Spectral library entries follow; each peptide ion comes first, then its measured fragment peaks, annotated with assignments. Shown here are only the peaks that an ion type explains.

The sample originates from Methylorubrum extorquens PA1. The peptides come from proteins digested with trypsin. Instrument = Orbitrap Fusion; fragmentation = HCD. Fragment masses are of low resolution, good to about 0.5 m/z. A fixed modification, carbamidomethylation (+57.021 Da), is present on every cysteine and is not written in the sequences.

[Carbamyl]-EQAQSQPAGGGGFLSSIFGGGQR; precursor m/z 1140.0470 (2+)
173.08 12 b1
175.20 14 y1
301.02 43 b2
354.17 16 b3-H2O
355.06 16 b3-NH3
372.05 100 b3
373.00 18 b3 13C
457.31 14 y5-NH3
474.30 61 y5
569.27 24 b5-H2O
587.42 11 b5
621.38 31 y6
812.45 11 b7
821.47 33 y8
822.35 13 y8 13C
846.97 10 y18++
908.61 17 y9
1021.54 17 y10
1225.77 11 y12
1564.91 16 y17
1565.89 15 y17 13C
Confidence: strong